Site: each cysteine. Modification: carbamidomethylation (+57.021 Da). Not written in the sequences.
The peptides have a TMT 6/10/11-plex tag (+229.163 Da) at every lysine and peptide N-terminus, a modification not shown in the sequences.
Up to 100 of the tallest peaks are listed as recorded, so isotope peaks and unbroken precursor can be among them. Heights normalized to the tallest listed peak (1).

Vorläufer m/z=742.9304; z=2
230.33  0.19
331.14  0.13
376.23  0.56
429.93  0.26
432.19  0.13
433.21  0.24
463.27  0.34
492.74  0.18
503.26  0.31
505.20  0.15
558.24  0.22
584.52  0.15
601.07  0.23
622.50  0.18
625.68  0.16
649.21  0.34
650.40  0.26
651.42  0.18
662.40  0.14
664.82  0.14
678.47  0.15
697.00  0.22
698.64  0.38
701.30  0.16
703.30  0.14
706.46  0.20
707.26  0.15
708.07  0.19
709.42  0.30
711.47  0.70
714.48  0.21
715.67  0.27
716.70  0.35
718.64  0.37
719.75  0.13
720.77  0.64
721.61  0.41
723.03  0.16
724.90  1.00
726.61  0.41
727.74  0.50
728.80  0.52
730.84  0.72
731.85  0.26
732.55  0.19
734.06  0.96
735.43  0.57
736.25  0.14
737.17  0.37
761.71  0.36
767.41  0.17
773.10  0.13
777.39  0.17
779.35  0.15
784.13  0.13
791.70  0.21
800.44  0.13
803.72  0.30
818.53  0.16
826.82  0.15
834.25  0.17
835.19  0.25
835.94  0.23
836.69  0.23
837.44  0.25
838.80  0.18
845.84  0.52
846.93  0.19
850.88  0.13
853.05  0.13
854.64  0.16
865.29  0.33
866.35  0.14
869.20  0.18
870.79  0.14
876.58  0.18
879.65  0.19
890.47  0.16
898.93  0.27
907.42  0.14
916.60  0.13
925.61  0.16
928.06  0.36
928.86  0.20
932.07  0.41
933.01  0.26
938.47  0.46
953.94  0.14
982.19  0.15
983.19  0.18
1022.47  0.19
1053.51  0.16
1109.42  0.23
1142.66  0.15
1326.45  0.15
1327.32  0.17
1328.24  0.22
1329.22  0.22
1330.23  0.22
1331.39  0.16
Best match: TTAFSVWSK
Probability correct: 99%
Mods: only the fixed ones | Molecular formula: C64[13C]8H111N13[15N]2O18 | Theoretical neutral mass: 1483.8441 Da | Precursor mass error: +1.5 ppm | Explained intensity: 12% | Bonds covered: 6 of 8 | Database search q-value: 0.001 | Protein: Endosome/lysosome-associated apoptosis and autophagy regulator 1 (Elapor1, A2AFS3) | Protein's organism: Mus musculus | Measured neutral mass: 1483.846 Da | Order taken from the database: F4-V6
Assignments:
  331.14 b1
  376.23 y1
  432.19 b2
  463.27 y2
  503.26 b3
  649.21 y3
  734.06 precursor-H2O++
  1022.47 b7
  1053.51 y7

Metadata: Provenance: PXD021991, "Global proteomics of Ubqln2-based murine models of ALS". Species in the dataset: Homo sapiens and Mus musculus. Sample conditions: material: hippocampus; tmt channels: Ubqln2 knockout and wild type littermates mixed; method: TMT10-plex SPS-MS3, Orbitrap Fusion; fraction: 9. Proteins were digested with trypsin. Fragmentation = CID. Expect fragment mass errors of up to 0.5 m/z.